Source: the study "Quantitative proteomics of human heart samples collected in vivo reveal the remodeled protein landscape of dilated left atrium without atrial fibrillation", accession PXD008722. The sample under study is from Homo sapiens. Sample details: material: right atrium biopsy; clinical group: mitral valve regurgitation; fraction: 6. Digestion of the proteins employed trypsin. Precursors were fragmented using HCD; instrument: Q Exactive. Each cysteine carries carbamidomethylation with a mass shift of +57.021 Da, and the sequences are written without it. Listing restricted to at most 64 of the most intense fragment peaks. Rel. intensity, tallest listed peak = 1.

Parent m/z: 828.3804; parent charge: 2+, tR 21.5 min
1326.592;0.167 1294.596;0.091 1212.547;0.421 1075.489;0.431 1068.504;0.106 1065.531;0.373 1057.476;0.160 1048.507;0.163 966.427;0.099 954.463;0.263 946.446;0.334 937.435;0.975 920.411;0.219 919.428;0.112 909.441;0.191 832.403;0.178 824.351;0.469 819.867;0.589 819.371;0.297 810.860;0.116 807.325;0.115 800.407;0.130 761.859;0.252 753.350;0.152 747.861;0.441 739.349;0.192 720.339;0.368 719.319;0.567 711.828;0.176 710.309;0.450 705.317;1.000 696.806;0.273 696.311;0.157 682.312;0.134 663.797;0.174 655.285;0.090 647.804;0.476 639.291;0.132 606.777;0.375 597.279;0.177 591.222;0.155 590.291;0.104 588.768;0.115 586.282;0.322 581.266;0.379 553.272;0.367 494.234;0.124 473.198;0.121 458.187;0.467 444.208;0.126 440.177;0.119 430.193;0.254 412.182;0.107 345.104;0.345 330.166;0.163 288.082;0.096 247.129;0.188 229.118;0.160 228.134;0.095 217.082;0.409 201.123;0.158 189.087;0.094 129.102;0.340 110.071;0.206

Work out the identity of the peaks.
110.071: immonium H; 189.087: a2; 217.082: b2; 228.134: LN internal; 229.118: y2-H2O; 247.129: y2; 288.082: GDD internal; 330.166: b3; 345.104: GGDD internal; 444.208: b4; 494.234: LNHE internal; 553.272: b10-NH3²⁺; 581.266: b5; 590.291: b11²⁺; 591.222: y6; 606.777: y11²⁺; 639.291: b12-NH3²⁺; 647.804: b12²⁺; 655.285: y12-NH3²⁺; 663.797: y12²⁺; 682.312: a6; 696.311: b13-H2O²⁺; 696.806: b13-NH3²⁺; 705.317: b13²⁺; 710.309: b6; 711.828: y13-NH3²⁺; 719.319: y7; 720.339: y13²⁺; 753.350: b14-NH3²⁺; 761.859: b14²⁺; 807.325: b7-NH3; 819.371: precursor-H2O²⁺; 819.867: precursor-NH3²⁺; 824.351: b7; 832.403: y8; 909.441: a8; 919.428: b8-H2O; 920.411: b8-NH3; 937.435: b8; 946.446: y9; 1048.507: b9-NH3; 1057.476: y10-H2O; 1065.531: b9; 1075.489: y10; 1212.547: y11; 1294.596: b12; 1326.592: y12

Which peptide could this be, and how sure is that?
TDLNHENLKGGDDLD
Probability correct: 99%
Not ruled out: -

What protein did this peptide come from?
Creatine kinase M-type (CKM, P06732), residues 108 to 122.

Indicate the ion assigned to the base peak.
What appears at m/z 705.317 is b13²⁺, namely the first 13 residues (TDLNHENLKGGDD), charge 2+.